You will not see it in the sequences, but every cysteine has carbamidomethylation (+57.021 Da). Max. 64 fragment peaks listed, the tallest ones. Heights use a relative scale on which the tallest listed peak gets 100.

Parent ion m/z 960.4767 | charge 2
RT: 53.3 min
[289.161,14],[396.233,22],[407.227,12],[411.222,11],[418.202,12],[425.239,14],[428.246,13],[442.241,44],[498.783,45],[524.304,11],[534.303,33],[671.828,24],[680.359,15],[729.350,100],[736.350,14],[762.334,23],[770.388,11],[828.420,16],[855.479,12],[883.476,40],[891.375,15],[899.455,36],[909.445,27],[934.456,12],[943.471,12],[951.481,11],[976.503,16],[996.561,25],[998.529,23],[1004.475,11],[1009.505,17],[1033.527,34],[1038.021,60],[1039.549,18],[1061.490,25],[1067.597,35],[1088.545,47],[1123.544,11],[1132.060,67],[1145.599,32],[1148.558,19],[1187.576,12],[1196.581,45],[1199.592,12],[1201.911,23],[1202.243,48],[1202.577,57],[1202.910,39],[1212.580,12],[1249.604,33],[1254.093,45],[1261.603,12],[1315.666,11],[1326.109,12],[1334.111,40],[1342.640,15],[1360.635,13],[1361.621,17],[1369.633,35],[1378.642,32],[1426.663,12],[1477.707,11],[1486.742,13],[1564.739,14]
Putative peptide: ELLSVETDGPAQADYAIK
ID confidence: 0.90
Modified residues: none; Precursor error: -7.0 ppm; Bond coverage: 9 of 17
Identified fragments:
y6: 680.359
y9: 976.503
y10: 1033.527
y11: 1148.558
y12: 1249.604
y13: 1378.642
y14: 1477.707
y15: 1564.739
b14: 1426.663
y13-H2O: 1360.635
y13-NH3: 1361.621
b4-H2O: 425.239
b5-H2O: 524.304
prec-H2O^2+: 951.481

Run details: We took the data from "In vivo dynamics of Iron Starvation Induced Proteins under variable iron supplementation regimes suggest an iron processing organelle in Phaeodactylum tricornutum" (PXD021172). Sample species: Phaeodactylum tricornutum. Recorded for this sample: material: cells. The digest was prepared with trypsin. The peptides were measured on Q Exactive Plus.